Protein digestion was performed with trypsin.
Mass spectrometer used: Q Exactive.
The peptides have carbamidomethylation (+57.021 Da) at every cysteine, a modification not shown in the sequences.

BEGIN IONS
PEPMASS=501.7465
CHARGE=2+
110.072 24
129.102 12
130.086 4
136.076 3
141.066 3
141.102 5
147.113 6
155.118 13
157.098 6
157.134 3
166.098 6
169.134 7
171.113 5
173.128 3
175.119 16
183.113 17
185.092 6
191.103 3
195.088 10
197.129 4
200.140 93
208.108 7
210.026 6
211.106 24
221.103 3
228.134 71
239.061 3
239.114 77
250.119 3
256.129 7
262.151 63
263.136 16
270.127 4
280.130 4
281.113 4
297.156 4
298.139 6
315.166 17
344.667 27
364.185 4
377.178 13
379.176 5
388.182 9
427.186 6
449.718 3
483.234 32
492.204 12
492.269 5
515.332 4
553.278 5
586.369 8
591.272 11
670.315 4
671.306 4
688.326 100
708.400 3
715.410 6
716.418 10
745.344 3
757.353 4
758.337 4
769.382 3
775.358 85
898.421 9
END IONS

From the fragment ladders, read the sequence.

A neutral mass of 1001.478 Da follows from the precursor at m/z 501.7465 with charge 2+.

y series, read from the C-terminus, starting from water plus a proton (19.018):
y1 175.119: +156.101 = R
y2 262.151: +87.032 = S
y3 377.178: +115.027 = D
y4 492.204: +115.026 = D
y5 591.272: +99.068 = V
y6 688.326: +97.054 = P
y7 775.358: +87.032 = S
Remainder from the last y ion to MH+: 227.13 = a gap that could be A + R, or L/I + N, or Q + V

Beginning at a proton (1.007), read the b ions from the N-terminus:
b2 228.134: +227.127 = a gap that could be A + R, or L/I + N, or Q + V
b3 315.166: +87.032 = S

Result: (227.127 Da)SPVDDSR, incomplete where a mass is shown.

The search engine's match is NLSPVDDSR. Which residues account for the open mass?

227.127 = NL (calculated 227.127)
Total: 1001.478 Da calculated, 1001.478 Da from the precursor.

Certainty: confident, 99%
Fragment annotation: y1 +R = 175.119; y2 +S = 262.151; y3 +D = 377.178; y4 +D = 492.204; y5 +V = 591.272; y6 +P = 688.326; y6++ = 344.667; y7 +S = 775.358; y7++ = 388.182; b2 +NL = 228.134; b3 +S = 315.166; y6-H2O = 670.315; y6-NH3 = 671.306; y7-H2O = 757.353; y7-NH3 = 758.337; y7-H2O++ = 379.176; b2-NH3 = 211.106; b3-H2O = 297.156; b3-NH3 = 298.139; a2 = 200.140; internal SP-CO = 157.098; internal PV-CO = 169.134; internal SP = 185.092; internal PV = 197.129